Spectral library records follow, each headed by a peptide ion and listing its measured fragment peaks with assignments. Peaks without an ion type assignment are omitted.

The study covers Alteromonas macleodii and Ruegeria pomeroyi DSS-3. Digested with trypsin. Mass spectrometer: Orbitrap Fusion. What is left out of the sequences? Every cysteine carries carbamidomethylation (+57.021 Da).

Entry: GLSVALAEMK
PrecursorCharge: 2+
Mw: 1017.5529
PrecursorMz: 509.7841
MZ: [171.112, 240.134, 256.166, 258.145, 278.153, 314.171, 339.203, 357.212, 385.207, 389.185, 407.195, 478.231, 591.316, 644.341, 662.353, 761.418, 848.454]
y: [75, 45, 16, 49, 58, 12, 10, 6, 24, 24, 17, 41, 35, 5, 100, 19, 59]
annotation: ["b2", "b3-H2O", "int. ALA", "b3", "y2", "int. LAE", "b4-H2O", "b4", "int. ALAE", "y3-H2O", "y3", "y4", "y5", "y6-H2O", "y6", "y7", "y8"]
Match confidence: secure, 99%

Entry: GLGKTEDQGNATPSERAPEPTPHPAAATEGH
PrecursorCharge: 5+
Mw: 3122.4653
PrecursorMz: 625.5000
MZ: [156.077, 169.097, 171.113, 172.072, 173.093, 186.088, 186.124, 195.089, 207.124, 213.098, 235.119, 240.134, 243.110, 311.174, 342.141, 377.179, 443.188, 470.235, 494.236, 514.224, 536.256, 541.261, 584.277, 585.262, 586.789, 593.284, 618.972, 651.313, 656.297, 679.333, 684.994, 701.341, 708.677, 735.343, 753.352, 823.409, 829.398, 868.417, 886.437, 890.419, 976.465, 987.456]
y: [55, 11, 24, 7, 7, 6, 29, 6, 25, 35, 35, 12, 6, 6, 8, 29, 12, 7, 21, 7, 15, 8, 8, 21, 10, 13, 6, 62, 15, 9, 15, 15, 9, 13, 100, 7, 8, 10, 7, 7, 12, 8]
annotation: ["y1", "int. AP", "b2", "int. GN", "int. AT", "int. QG", "int. GK", "y2-H2O", "int. PH-CO", "y2", "int. PH", "int. PAA", "int. GNA", "int. PAAA", "y3", "y8(2+)", "y4", "int. PSER", "y10(2+)", "y5", "b11(2+)", "int. PAAATE", "y12-H2O(2+)", "y6", "b12(2+)", "y12(2+)", "y18(3+)", "y19(3+)", "y7", "b20(3+)", "y20(3+)", "b7", "y21(3+)", "y8-H2O", "y8", "b24(3+)", "b8", "b9-H2O", "b9", "y9", "y19(2+)", "y10"]
Match confidence: secure, 99%

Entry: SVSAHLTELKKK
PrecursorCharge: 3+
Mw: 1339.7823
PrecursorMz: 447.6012
MZ: [159.077, 159.113, 187.108, 187.143, 197.129, 209.104, 215.139, 223.156, 231.098, 242.186, 243.133, 251.150, 257.197, 258.697, 275.208, 278.125, 296.135, 322.186, 326.171, 344.181, 403.303, 409.219, 457.265, 481.239, 489.810, 498.814, 516.386, 534.333, 568.843, 577.848, 618.382, 627.378, 645.427, 728.467, 746.476, 841.555, 859.560, 996.618]
y: [2, 100, 13, 2, 2, 5, 4, 6, 3, 6, 2, 11, 8, 2, 10, 10, 28, 2, 3, 5, 4, 8, 2, 2, 4, 17, 4, 2, 5, 25, 1, 2, 3, 1, 15, 2, 12, 2]
annotation: ["int. SA", "a2", "b2", "int. LT-CO", "int. LT-H2O", "int. AH", "int. LT", "int. HL-CO", "int. TE", "int. LK", "int. EL", "int. HL", "y2-H2O", "y4(2+)", "y2", "int. SAH-H2O", "int. SAH", "int. AHL", "int. LTE-H2O", "int. LTE", "y3", "int. SAHL", "int. LTEL", "int. HLTE", "y8-H2O(2+)", "y8(2+)", "y4", "y9(2+)", "y10-H2O(2+)", "y10(2+)", "y11-H2O(2+)", "y11(2+)", "y5", "y6-H2O", "y6", "y7-H2O", "y7", "y8"]
Match confidence: secure, 99%

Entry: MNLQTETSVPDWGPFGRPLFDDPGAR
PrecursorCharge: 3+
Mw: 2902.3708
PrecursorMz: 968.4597
MZ: [155.081, 159.092, 175.119, 183.149, 185.092, 200.139, 211.144, 213.087, 226.119, 228.135, 229.064, 242.150, 246.090, 359.176, 383.203, 400.230, 472.238, 487.232, 515.260, 553.241, 571.258, 751.381, 844.421, 950.459, 999.994, 1043.513, 1094.034, 1158.556, 1209.087, 1243.564, 1264.598]
y: [2, 3, 7, 3, 2, 2, 3, 5, 3, 3, 2, 4, 23, 8, 4, 100, 2, 3, 6, 2, 2, 3, 13, 13, 2, 5, 6, 4, 8, 15, 2]
annotation: ["int. GP", "immonium W", "y1", "int. PL-CO", "int. PD-CO", "int. NL-CO", "int. PL", "int. PD", "int. PGA", "int. NL", "b2-NH3", "int. LQ", "b2", "b3", "y4-NH3", "y4", "int. LQTE", "b4", "y5", "int. PDWGP", "b5-NH3", "y14(2+)", "y15(2+)", "y17(2+)", "y18(2+)", "y19(2+)", "y20(2+)", "y21(2+)", "y22(2+)", "b22-H2O(2+)", "y23-NH3(2+)"]
Match confidence: secure, 99%

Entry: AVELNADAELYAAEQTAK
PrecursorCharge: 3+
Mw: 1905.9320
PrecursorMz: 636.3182
MZ: [171.113, 200.139, 201.123, 218.151, 258.108, 300.155, 319.198, 339.166, 357.174, 414.198, 430.232, 447.257, 558.287, 576.297, 581.288, 647.336, 713.345, 718.373, 784.386, 881.435, 913.423, 994.521, 1026.502]
y: [70, 7, 15, 11, 22, 46, 29, 17, 12, 6, 13, 23, 15, 40, 12, 88, 12, 100, 15, 78, 24, 15, 16]
annotation: ["b2", "y2-H2O", "y2-NH3", "y2", "int. ADA", "b3", "y3", "int. ELN-H2O", "int. ELN", "int. LNAD", "y4-NH3", "y4", "y5-H2O", "y5", "b6-NH3", "y6", "b7", "y7", "b8", "y8", "b9", "y9", "b10"]
Match confidence: secure, 99%

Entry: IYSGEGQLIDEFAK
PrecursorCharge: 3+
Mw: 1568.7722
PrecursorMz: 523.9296
MZ: [183.112, 200.140, 201.123, 218.150, 249.159, 277.156, 299.173, 331.126, 358.163, 365.219, 392.144, 437.167, 463.184, 476.252, 482.266, 494.263, 505.230, 550.250, 607.275, 609.288, 722.370, 735.332, 835.452]
y: [10, 8, 100, 18, 25, 8, 3, 6, 7, 19, 19, 5, 7, 7, 7, 17, 7, 6, 3, 50, 37, 7, 19]
annotation: ["y3(2+)", "y2-H2O", "y2-NH3", "y2", "a2", "b2", "int. GQL", "int. SGEG", "int. IDE", "y3", "int. DEF", "int. YSGE", "int. DEFA", "y4-H2O", "y8(2+)", "y4", "int. IDEF", "b5", "b6", "y5", "y6", "b7", "y7"]
Match confidence: secure, 99%